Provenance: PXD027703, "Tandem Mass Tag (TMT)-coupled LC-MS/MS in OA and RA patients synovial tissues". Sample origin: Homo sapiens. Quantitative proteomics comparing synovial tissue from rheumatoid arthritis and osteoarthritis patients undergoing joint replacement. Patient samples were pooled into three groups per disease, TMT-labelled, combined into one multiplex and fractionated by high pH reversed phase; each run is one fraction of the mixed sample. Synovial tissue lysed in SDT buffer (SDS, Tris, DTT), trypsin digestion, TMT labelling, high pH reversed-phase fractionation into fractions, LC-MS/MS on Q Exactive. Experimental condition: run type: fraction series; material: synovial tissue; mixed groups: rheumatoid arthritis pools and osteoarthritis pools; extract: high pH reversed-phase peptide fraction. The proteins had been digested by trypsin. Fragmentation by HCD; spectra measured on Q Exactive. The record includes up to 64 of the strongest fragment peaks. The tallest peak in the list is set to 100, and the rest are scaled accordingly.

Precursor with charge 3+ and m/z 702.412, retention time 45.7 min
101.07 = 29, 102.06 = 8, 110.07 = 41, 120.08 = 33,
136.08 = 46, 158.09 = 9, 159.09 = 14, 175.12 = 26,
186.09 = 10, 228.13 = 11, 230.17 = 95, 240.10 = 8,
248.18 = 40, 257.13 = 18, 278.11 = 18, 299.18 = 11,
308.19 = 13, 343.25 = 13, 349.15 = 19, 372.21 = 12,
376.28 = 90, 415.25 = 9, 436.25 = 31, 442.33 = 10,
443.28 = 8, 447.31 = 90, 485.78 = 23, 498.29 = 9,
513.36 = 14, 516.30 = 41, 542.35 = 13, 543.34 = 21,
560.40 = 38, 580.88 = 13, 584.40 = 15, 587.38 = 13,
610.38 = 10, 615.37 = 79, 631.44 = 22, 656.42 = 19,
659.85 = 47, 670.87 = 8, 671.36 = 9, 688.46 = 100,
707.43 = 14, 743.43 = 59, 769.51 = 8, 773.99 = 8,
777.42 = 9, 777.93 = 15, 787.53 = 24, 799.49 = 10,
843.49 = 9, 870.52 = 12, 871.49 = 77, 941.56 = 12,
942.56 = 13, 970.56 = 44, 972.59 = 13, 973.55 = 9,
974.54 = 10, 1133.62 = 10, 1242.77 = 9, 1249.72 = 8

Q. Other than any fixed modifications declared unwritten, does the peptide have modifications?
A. Yes. To report: a TMT 6/10/11-plex tag on the N-terminus and a TMT 6/10/11-plex tag on K16.

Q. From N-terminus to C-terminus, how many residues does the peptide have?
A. Residues: 16.

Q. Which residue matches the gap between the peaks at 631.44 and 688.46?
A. Gap 57.02: glycine (G), residue mass 57.02.

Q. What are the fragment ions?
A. 376.28 -> y1 | 447.31 -> y2 | 560.40 -> y3 | 631.44 -> y4 | 688.46 -> y5 | 787.53 -> y6 | 415.25 -> b2 | 516.30 -> b3 | 615.37 -> b4 | 743.43 -> b5 | 871.49 -> b6 | 970.56 -> b7 | 1133.62 -> b8 | 498.29 -> b3-18 | 587.38 -> a4 | 942.56 -> a7 | 158.09 -> int NA-28 | 186.09 -> int NA | 228.13 -> int VQ | 257.13 -> int QQ | 278.11 -> int YN | 349.15 -> int YNA | 101.07 -> Imm-Q | 136.08 -> Imm-Y | 230.17 -> cleaved tag

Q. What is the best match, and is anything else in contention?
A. [TMT6plex]-GQTVQQVYNAVGALAK[TMT6plex]
Certainty: very strong

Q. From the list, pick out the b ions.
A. b2, b3, b4, b5, b6, b7 and b8.

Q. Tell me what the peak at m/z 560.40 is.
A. m/z 560.40, ion y3, the last 3 residues (LAK), charge 1+.